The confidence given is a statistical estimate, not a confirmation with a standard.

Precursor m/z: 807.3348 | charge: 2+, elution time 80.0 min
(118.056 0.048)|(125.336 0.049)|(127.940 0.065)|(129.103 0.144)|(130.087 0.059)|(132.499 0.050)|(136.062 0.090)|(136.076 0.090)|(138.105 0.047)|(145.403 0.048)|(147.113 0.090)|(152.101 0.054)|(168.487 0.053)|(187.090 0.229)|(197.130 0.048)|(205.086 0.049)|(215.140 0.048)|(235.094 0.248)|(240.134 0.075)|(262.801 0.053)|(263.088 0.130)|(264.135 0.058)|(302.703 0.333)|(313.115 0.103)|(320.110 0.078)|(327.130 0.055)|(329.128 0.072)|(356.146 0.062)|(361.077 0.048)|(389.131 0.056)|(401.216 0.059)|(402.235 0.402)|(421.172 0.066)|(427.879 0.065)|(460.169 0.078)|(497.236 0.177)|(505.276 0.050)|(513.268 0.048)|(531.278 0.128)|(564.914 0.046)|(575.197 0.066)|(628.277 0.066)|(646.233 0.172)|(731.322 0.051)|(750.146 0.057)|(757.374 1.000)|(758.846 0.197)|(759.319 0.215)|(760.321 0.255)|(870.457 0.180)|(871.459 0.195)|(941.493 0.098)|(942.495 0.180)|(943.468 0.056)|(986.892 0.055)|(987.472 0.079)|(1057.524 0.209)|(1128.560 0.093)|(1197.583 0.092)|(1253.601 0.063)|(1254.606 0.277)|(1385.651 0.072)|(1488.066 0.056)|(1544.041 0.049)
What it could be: {"MMGS(ph)ADALPEEPSAK": "99%"}
Calculated mass: 1612.6514 Da; Mass error: +2.3 ppm; Explained intensity: 46%; Neutral mass: 1612.655 Da; Order taken from the database: S4-D6, P9-E10, P12-A14
Fragment assignments:
129.103,y1-H2O
130.087,y1-NH3
147.113,y1
235.094,a2
263.088,b2
320.110,b3
356.146,int(PEE)
389.131,b4-H3PO4
402.235,y4
460.169,b5-H3PO4
513.268,y5-H2O
531.278,y5
575.197,b6-H3PO4
646.233,b7-H3PO4
757.374,y7
759.319,b8-H3PO4
870.457,y8
871.459,y8 isotope
941.493,y9
1253.601,y13-H3PO4

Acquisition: The sample originates from Homo sapiens. Conditions of this sample: material: brain tissue, hippocampal formation; clinical group: Alzheimer's disease (Braak stage III-IV); extract: Fe(III)-IMAC phosphopeptide enrichment. The protein sample was treated with trypsin for digestion. Mass spectrometer Q Exactive HF, fragmentation HCD.